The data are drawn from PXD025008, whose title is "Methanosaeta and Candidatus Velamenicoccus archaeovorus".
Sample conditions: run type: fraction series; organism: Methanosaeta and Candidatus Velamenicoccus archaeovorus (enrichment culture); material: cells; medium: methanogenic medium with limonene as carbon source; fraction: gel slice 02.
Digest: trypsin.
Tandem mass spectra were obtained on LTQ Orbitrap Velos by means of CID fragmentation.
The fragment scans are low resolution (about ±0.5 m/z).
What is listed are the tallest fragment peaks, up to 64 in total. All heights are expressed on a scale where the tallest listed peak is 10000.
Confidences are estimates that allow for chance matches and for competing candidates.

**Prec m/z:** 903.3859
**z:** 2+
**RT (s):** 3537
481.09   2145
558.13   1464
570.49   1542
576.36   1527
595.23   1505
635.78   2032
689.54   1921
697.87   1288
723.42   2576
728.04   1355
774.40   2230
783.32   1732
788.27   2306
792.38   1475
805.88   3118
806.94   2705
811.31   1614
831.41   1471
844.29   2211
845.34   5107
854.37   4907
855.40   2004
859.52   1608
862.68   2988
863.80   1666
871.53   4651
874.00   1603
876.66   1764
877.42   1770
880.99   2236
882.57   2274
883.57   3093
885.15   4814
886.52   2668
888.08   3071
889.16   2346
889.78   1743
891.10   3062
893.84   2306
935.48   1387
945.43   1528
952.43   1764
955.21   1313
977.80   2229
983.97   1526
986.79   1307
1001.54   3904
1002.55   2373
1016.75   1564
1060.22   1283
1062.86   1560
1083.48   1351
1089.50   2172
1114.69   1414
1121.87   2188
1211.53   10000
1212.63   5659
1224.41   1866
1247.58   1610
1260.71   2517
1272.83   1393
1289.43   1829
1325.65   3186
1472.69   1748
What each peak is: y(6) (576.36) | y(7) +M[Oxidation] (723.42) | y(8) +M (854.37) | y(9) +F (1001.54) | y(10) +I (1114.69) | y(11) +P (1211.53) | y(12) +N (1325.65) | y(13) +F (1472.69) | b(4) (481.09) | b(5) +N (595.23) | b(8) +PIF (952.43) | b(9) +M (1083.48) | b(7)-NH3 (788.27) | b(8)-NH3 (935.48) | y(8)+i (855.40) | y(9)+i (1002.55) | y(11)+i (1212.63)
Possible peptides:
* M[Oxidation]DAFNPIFMM[Oxidation]ADSGAR 0.98
Formula: C76H116N20O25S3
Monoisotopic mass: 1804.7583 Da
Bonds covered: 8 of 15
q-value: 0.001
Neutral mass: 1804.757 Da